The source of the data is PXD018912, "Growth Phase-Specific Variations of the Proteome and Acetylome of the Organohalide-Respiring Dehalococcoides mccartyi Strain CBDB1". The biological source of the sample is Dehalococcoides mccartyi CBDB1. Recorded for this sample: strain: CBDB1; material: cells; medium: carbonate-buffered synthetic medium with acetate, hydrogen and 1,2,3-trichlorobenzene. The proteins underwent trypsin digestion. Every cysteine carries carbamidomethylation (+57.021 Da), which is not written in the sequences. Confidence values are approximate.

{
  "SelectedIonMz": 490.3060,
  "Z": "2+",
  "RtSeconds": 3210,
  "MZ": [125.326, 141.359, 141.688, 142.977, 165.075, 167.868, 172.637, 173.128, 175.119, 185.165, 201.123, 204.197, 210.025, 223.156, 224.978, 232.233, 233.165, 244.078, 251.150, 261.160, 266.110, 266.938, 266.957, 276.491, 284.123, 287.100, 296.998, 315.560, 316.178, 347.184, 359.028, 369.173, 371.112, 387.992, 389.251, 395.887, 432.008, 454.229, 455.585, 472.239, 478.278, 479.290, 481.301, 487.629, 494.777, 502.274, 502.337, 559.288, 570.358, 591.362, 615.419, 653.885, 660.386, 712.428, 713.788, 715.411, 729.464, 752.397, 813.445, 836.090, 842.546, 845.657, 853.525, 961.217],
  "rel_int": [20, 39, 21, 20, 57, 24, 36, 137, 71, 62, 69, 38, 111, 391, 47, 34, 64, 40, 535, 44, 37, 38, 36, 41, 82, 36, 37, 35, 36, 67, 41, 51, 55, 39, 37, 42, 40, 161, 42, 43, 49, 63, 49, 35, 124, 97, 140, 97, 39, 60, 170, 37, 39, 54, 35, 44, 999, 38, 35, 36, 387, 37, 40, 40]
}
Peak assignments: 175.119 y1; 223.156 a2; 251.150 b2; 347.184 b3-H2O; 389.251 y3; 478.278 b4; 481.301 parent-H2O^2; 502.337 y4; 591.362 b5; 615.419 y5; 729.464 y6; 842.546 y7
Plausible peptides:
1. HLNIILTR [0.99]
Mods: none; Theoretical neutral mass: 978.5974 Da; Mass error: -0.0 ppm; Intensity explained: 53%; Bonds covered: 6 of 7; From protein: Chaperone protein DnaK (dnaK, Q3ZYV1); Protein positions: 295-302; Species: Dehalococcoides mccartyi; Residues whose order the peaks leave open: L6-T7